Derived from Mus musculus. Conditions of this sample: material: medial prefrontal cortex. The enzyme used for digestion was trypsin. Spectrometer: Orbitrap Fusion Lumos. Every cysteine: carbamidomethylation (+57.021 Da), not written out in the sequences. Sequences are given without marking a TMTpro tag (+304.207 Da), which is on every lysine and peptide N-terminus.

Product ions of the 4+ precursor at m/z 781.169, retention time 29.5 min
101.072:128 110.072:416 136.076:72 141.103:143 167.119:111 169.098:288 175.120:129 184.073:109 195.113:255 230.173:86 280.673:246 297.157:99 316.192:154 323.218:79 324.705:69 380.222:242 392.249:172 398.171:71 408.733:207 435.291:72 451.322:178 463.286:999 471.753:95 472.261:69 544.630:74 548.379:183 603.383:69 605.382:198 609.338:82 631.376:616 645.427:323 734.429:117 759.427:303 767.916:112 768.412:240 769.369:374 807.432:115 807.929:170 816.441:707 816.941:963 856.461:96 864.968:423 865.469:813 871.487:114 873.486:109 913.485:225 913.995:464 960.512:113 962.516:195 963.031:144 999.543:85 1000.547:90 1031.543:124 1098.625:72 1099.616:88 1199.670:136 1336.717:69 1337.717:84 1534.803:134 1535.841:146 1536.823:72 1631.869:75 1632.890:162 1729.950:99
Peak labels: 175.120 [y1] | 605.382 [y5] | 734.429 [y6] | 871.487 [y7] | 999.543 [y8] | 1098.625 [y9] | 1199.670 [y10] | 1336.717 [y11] | 1534.803 [y13] | 767.916 [y13++] | 1631.869 [y14] | 544.630 [y14+++] | 864.968 [y15++] | 913.485 [y16++] | 609.338 [y16+++] | 392.249 [b1] | 463.286 [b2] | 631.376 [b4] | 759.427 [b5] | 816.441 [b6] | 873.486 [b7] | 960.512 [b8] | 1031.543 [b9] | 807.432 [y14-H2O++] | 807.929 [y14-NH3++] | 856.461 [b7-NH3] | 435.291 [a2] | 603.383 [a4] | 141.103 [AP-CO internal] | 167.119 [PP-CO internal] | 169.098 [AP internal] | 195.113 [PP internal] | 297.157 [PAQ internal] | 101.072 [Imm-Q] | 110.072 [Imm-H] | 865.469 [y15++ isotope] | 913.995 [y16++ isotope] | 1000.547 [y8 isotope] | 1337.717 [y11 isotope]
Candidates, best first:
1. SAPAQGGSAPAPPPPPTHTVQHEGFLLR | 0.99
Modified residues: only the fixed ones; Species: Mus musculus